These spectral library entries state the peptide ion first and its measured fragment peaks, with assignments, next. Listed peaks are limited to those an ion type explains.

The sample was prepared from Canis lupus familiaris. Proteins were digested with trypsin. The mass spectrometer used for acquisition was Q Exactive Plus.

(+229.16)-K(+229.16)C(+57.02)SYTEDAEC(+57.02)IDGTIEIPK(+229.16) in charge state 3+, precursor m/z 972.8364
133.043, 55 imm(C(cam))
187.143, 30 TI-CO internal
215.138, 33 TI internal
230.170, 348 intact tag
243.133, 40 IE internal
376.275, 195 y1
473.328, 1000 y2
549.806, 36 b5^2
586.411, 144 y3
587.424, 58 b1
614.325, 44 b6^2
671.838, 429 b7^2
707.360, 117 b8^2
715.455, 155 y4
771.878, 215 b9^2
828.539, 74 y5
851.895, 227 b10^2
908.437, 53 b11^2
965.952, 180 b12^2
986.607, 72 y7
994.459, 47 b13^2
1035.980, 81 b14-H2O^2
1101.640, 109 y8
1157.536, 35 b16-NH3^2
1166.035, 86 b16^2
1342.661, 69 b7
1413.706, 44 b8
1542.741, 60 b9
Match probability: 0.99

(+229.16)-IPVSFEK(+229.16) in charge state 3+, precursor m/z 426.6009
102.055, 48 imm(E)
120.081, 1000 imm(F)
169.134, 22 PV-CO internal
197.128, 14 PV internal
207.113, 152 SF-CO internal
230.170, 484 intact tag
235.108, 14 SF internal
244.159, 17 y2-H2O^2
249.122, 33 FE-CO internal
266.149, 12 PVS-H2O internal
277.118, 12 FE internal
284.160, 14 PVS internal
315.259, 210 a1
343.254, 762 b1
359.249, 15 y1-NH3
376.275, 391 y1
440.312, 70 b2
487.307, 70 y2-H2O
505.318, 302 y2
511.380, 53 a3
539.375, 125 b3
598.413, 20 a4
608.397, 82 b4-H2O
626.409, 79 b4
652.387, 58 y3
721.408, 12 y4-H2O
739.418, 47 y4
Match probability: 0.99

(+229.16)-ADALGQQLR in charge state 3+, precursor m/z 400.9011
101.071, 126 imm(Q)
112.087, 62 imm(R-NH3)
158.092, 158 y1-NH3
175.119, 557 y1
186.087, 140 GQ internal
230.170, 781 intact tag
271.176, 59 y2-NH3
273.211, 50 a1
288.203, 124 y2
301.207, 95 b1
314.146, 57 GQQ internal
399.234, 75 y3-NH3
416.231, 1000 b2
459.276, 201 a3
487.271, 934 b3
527.292, 75 y4-NH3
544.319, 107 y4
572.361, 42 a4
584.314, 134 y5-NH3
600.354, 98 b4
601.342, 515 y5
657.375, 49 b5
Match probability: 0.99

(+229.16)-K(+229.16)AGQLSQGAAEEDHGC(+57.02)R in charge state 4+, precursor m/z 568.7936
102.055, 340 imm(E)
110.071, 527 imm(H)
175.118, 564 y1
230.170, 1000 intact tag
265.118, 195 y4^2
392.171, 145 y3
422.276, 279 b4^2
478.815, 189 b5^2
513.326, 111 b6-H2O^2
522.332, 211 b6^2
529.228, 261 y4
586.364, 146 b7^2
586.863, 151 b7^2+i
614.874, 530 b8^2
644.263, 125 y5
650.391, 204 b9^2
750.421, 151 b11^2
773.289, 124 y6
Match probability: 0.99

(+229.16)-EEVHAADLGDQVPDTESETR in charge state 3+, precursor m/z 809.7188
101.071, 63 imm(Q)
110.071, 575 imm(H)
175.119, 126 y1
213.087, 65 PD internal
230.170, 220 intact tag
258.108, 62 AAD internal
276.166, 174 y2
286.141, 34 DLG internal
314.134, 46 PDT internal
362.695, 606 b4^2
395.168, 35 HAAD internal
398.213, 293 b5^2
433.731, 182 b6^2
467.708, 74 y8^2
488.255, 205 b2
491.245, 1000 b7^2
547.787, 114 b8^2
559.327, 59 a3
576.298, 127 b9^2
587.323, 379 b3
633.811, 416 b10^2
696.384, 39 a4
697.840, 353 b11^2
722.330, 293 y6
724.381, 165 b4
747.375, 59 b12^2
795.419, 96 b5
837.352, 78 y7
866.454, 52 b6
916.398, 38 y8-H2O
917.380, 46 y8-NH3
934.410, 957 y8
981.484, 90 b7
1033.479, 97 y9
1144.514, 57 y10-NH3
1161.532, 63 y10
1266.611, 47 b10
1276.565, 49 y11
1333.588, 105 y12
Match probability: 0.99